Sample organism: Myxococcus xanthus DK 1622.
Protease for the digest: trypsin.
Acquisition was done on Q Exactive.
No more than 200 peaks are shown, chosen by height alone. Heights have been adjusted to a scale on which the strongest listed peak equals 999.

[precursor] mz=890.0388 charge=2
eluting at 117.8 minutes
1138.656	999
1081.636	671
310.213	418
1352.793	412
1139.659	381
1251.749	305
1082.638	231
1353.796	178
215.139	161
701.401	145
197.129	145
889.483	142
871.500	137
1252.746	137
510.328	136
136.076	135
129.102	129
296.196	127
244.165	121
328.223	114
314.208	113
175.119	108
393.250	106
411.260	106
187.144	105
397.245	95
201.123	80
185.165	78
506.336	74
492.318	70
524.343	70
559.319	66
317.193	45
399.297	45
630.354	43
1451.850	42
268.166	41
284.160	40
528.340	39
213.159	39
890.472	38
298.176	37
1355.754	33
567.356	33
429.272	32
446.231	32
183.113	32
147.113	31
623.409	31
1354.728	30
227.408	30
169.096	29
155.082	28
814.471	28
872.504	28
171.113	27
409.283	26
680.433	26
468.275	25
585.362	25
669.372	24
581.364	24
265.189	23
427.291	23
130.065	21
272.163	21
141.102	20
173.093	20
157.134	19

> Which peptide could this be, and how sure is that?
1. LTLVTLGPLGIAALEAAR (very high)

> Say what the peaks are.
1138.656,y12
1081.636,y11
310.213,b3-H2O
1352.793,y14
1139.659,y12 iso1
1251.749,y13
1082.638,y11 iso1
1353.796,y14 iso1
215.139,b2
701.401,y7
197.129,b2-H2O
871.500,y9
1252.746,y13 iso1
510.328,b5-H2O
296.196,int. TLV-H2O
328.223,b3
314.208,int. TLV
175.119,y1
187.144,a2
201.123,int. VT
185.165,int. LV-CO
559.319,y5
317.193,y3
399.297,a4
630.354,y6
1451.850,y15
268.166,int. LGP
528.340,b5
213.159,int. LV
446.231,y4
183.113,int. VT-H2O
623.409,b6-H2O
155.082,int. GP
814.471,y8
872.504,y9 iso1
171.113,int. LG
409.283,b4-H2O
680.433,b7-H2O
427.291,b4
272.163,int. TLG